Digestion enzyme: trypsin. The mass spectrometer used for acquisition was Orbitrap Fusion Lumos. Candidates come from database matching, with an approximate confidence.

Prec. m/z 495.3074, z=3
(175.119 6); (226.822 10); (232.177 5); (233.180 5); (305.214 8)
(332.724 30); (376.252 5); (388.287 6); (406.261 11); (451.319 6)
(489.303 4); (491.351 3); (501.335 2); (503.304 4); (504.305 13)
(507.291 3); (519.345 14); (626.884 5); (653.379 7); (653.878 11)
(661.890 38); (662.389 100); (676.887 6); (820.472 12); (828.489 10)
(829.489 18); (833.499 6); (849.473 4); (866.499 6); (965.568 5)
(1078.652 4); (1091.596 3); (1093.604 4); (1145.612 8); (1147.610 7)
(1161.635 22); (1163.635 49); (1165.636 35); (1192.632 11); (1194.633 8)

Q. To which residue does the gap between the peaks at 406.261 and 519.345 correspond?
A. Here the gap is 113.084, a match for leucine or isoleucine (L/I) with its residue mass of 113.084.

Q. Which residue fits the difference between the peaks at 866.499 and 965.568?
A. The two peaks differ by 99.069; this matches valine (V), residue mass 99.068.

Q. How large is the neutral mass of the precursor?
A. The m/z less the proton mass (1.00728), all multiplied by 3, is 1482.900 Da.

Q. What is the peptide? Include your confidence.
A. (+304.21)-TIVSDK(+304.21)GR
How sure: 99%

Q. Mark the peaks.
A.
- y1, 175.119
- tag ion, 305.214
- y3^2, 332.724
- b1, 406.261
- precursor-18^3, 489.303
- a2, 491.351
- b2-18, 501.335
- b2, 519.345
- b5, 820.472
- y5-17, 849.473
- y5, 866.499
- y6, 965.568
- y7, 1078.652

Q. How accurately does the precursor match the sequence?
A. We calculate m/z 495.3078, so the error is -0.8 ppm.